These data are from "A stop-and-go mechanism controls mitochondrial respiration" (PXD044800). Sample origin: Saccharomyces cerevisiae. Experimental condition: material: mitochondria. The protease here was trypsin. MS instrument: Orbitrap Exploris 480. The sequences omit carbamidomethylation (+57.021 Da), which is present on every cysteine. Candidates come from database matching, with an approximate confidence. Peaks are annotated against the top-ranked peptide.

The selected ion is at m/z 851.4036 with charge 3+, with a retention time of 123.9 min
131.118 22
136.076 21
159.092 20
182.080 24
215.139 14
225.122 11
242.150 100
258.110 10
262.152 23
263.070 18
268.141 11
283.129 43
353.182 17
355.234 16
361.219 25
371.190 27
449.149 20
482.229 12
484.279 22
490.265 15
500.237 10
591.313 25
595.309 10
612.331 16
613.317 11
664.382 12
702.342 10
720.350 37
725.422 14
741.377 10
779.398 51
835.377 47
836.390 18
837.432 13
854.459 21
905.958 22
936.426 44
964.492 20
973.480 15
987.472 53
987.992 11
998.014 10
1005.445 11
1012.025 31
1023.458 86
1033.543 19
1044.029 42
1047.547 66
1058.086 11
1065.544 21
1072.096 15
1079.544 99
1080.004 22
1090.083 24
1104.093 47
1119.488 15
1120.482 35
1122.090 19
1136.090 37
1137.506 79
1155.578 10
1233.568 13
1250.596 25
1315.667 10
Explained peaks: {"y2 +SR": 262.152, "y3 +V": 361.219, "y4 +E": 490.265, "y5 +T": 591.313, "y6 +E": 720.350, "y7 +D": 835.377, "y8 +T": 936.426, "y9 +S": 1023.458, "y10 +N": 1137.506, "y11 +L": 1250.596, "b2 +LQ": 242.150, "b3 +I": 355.234, "b4 +E": 484.279, "b5 +Q": 612.331, "b6 +L": 725.422, "b7 +E": 854.459, "b9 +WD": 1155.578, "y6-H2O": 702.342, "y9-H2O": 1005.445, "y10-H2O": 1119.488, "y10-NH3": 1120.482, "y11-NH3": 1233.568, "b2-NH3": 225.122, "b5-NH3": 595.309, "b7-NH3": 837.432, "EQ internal": 258.110, "DM(+15.99) internal": 263.070, "QIE-H2O internal": 353.182, "QIE internal": 371.190, "WDM(+15.99) internal": 449.149, "EQLE internal": 500.237, "imm W": 159.092}
Top hit: LQIEQLEWDM(+15.99)LNSTDETEVSR
Probability correct: 0.90
Alternatives: nothing close
Modifications: oxidation on M10
Elemental formula: C107H170N28O42S
Precursor error: +5.5 ppm
Matched intensity: 50%
Protein match: External NADH-ubiquinone oxidoreductase 2, mitochondrial (NDE2, Q07500)
Observed mass: 2551.189 Da
Order not shown by the fragments: L1-Q2, W8-D9, S20-R21